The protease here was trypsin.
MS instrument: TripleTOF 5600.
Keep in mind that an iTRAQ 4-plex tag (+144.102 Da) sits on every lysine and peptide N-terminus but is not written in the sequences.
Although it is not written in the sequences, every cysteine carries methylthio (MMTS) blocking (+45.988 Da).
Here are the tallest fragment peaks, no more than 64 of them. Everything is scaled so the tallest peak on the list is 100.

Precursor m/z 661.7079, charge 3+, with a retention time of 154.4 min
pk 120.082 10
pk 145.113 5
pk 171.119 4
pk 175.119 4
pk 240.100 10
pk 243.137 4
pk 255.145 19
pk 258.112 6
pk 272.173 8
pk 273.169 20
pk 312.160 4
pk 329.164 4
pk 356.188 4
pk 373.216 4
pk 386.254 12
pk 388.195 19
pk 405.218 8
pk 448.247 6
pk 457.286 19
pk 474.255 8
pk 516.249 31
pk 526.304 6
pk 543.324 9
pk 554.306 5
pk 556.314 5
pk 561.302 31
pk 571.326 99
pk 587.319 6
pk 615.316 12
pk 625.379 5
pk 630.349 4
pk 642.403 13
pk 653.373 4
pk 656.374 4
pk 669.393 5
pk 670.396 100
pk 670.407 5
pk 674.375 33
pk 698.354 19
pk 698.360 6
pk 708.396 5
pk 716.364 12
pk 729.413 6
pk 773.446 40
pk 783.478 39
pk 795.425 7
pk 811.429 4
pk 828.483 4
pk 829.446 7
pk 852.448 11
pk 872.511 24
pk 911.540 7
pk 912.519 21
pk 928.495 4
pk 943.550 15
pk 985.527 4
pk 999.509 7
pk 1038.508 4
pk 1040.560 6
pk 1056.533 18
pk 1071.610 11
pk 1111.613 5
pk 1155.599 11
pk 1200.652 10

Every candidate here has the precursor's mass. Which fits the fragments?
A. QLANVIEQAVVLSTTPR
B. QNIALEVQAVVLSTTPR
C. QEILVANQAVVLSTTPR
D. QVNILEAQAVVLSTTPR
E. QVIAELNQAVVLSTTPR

A fits best. Count the b and y ions that match: 18 for A, 13 for B, 12 for C, 12 for D and 12 for E.

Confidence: confident
Ions assigned: 175.119 y1 | 272.173 y2 | 373.216 y3 | 561.302 y5 | 674.375 y6 | 773.446 y7 | 872.511 y8 | 943.550 y9 | 1071.610 y10 | 1200.652 y11 | 273.169 b1 | 386.254 b2 | 457.286 b3 | 571.326 b4 | 670.396 b5 | 783.478 b6 | 912.519 b7 | 1111.613 b9 | 255.145 y2-NH3 | 356.188 y3-NH3 | 656.374 y6-H2O | 554.306 b4-NH3 | 653.373 b5-NH3 | 642.403 a5